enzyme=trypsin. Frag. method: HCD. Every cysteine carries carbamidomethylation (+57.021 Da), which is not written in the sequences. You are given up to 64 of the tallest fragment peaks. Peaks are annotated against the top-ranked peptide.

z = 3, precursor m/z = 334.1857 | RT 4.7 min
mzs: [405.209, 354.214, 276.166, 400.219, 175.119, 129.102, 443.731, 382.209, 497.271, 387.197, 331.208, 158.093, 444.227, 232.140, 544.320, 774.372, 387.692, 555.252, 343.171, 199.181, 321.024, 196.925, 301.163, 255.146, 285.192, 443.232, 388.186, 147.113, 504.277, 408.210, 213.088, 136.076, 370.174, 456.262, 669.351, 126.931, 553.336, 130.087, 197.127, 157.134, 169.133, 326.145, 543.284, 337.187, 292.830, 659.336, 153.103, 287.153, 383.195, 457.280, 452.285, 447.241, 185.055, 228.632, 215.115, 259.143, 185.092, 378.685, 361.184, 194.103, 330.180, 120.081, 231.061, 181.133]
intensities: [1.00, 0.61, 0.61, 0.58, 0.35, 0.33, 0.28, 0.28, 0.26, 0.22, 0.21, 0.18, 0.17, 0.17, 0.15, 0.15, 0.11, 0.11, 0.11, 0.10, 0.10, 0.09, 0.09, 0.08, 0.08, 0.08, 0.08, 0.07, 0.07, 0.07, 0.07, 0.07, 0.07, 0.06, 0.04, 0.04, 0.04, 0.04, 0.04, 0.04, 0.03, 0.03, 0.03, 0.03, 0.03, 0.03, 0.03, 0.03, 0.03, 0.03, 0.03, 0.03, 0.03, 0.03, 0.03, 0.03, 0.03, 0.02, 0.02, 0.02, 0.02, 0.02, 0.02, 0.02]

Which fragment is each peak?
175.119 (y1 +R), 276.166 (y2 +T), 405.209 (y3 +E), 504.277 (y4 +V), 285.192 (b3 +KVG), 400.219 (b4 +D), 497.271 (b5 +P), 158.093 (y1-NH3), 259.143 (y2-NH3), 387.197 (y3-H2O), 388.186 (y3-NH3), 194.103 (y3-H2O(2+)), 382.209 (b4-H2O), 383.195 (b4-NH3), 169.133 (int PV-CO), 185.092 (int DP-CO), 197.127 (int PV), 213.088 (int DP)

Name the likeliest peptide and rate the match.
KVGDPVETR
Confidence in the match: very high